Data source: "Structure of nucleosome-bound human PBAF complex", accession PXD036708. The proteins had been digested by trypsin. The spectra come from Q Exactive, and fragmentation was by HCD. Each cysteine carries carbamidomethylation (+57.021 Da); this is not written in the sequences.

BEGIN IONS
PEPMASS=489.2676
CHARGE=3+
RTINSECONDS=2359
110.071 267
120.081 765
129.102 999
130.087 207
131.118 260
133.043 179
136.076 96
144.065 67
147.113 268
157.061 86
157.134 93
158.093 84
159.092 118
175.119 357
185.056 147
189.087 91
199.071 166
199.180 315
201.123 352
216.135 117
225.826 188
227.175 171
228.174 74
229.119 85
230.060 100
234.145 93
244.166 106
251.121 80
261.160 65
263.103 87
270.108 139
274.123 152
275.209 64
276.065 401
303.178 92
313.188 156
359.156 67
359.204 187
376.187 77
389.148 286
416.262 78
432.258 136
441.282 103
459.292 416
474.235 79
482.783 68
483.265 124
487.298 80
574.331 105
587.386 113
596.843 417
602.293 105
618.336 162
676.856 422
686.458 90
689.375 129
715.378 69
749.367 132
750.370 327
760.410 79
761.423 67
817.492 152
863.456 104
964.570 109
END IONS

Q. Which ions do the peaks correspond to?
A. 129.102: y1-H2O, 120.081: immonium F, 676.856: y11^2, 596.843: y10^2, 459.292: y4, 389.148: b3, 147.113: y1, 130.087: y1-NH3, 133.043: immonium C(cam), 313.188: internal-KPS, 274.123: b2, 817.492: y7, 483.265: precursor-H2O^3, 587.386: y5, 964.570: y8, 441.282: y4-H2O, 686.458: y6, 376.187: internal-DLF, 482.783: y8^2, 275.209: y2

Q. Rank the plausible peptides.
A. LCDLFMVKPSKK
Confidence in the match: 0.99
Likely co-fragmented peptide: DTAAWTVGR, 2+, precursor 488.74. Ions: 175.119: y1, 359.156: b4, 432.258: y4, 618.336: y5, 689.375: y6, 760.410: y7